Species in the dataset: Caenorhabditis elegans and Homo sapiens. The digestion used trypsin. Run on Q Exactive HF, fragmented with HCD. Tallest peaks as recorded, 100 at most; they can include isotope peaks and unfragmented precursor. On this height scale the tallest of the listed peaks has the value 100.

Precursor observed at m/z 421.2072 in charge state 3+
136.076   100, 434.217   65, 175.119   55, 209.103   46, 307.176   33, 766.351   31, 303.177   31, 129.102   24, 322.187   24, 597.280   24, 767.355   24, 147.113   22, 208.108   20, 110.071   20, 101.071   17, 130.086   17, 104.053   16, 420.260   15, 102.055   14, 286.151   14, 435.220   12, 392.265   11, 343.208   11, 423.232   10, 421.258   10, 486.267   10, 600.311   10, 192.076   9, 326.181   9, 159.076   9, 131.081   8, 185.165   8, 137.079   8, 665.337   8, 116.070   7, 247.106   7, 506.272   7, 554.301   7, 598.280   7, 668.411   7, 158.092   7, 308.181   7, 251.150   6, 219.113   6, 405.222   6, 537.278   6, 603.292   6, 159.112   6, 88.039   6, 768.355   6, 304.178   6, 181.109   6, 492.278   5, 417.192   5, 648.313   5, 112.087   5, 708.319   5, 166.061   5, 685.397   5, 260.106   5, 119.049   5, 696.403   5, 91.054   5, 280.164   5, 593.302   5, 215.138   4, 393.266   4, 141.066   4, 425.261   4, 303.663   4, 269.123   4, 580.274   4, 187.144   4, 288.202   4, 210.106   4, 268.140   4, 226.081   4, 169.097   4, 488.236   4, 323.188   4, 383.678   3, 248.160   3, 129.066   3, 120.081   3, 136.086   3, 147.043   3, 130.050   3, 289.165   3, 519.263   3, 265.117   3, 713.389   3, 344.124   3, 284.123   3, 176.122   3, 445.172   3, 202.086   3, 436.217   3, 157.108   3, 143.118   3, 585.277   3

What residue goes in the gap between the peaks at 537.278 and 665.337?
Between the peaks lies a gap of 128.059, matching glutamine (Q), for which the residue mass is 128.059.

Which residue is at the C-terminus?
It is arginine (R).

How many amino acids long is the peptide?
It has 10 residues.

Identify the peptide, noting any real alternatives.
#1 AHLTNQYMQR (confident, 99%)

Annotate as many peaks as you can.
175.119: y1
303.177: y2
434.217: y3
597.280: y4
209.103: b2
322.187: b3
423.232: b4
537.278: b5
665.337: b6
157.108: y1-H2O
158.092: y1-NH3
286.151: y2-NH3
417.192: y3-NH3
708.319: y5-NH3
405.222: b4-H2O
519.263: b5-H2O
648.313: b6-NH3
181.109: a2
187.144: LT-CO internal
215.138: LT internal
251.150: HL internal
260.106: MQ internal
101.071: imm Q
104.053: imm M
110.071: imm H
112.087: imm R-NH3
136.076: imm Y
137.079: imm Y isotope
176.122: y1 isotope
210.106: b2 isotope
304.178: y2 isotope
323.188: b3 isotope
435.220: y3 isotope
598.280: y4 isotope

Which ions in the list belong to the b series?
b2, b3, b4, b5 and b6.

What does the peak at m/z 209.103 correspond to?
At m/z 209.103 the ion is b2, which denotes the first 2 residues (AH), charge 1+.

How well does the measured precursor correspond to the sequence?
Using the theoretical m/z of 421.2084, one obtains an error of -2.8 ppm.

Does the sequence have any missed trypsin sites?
No.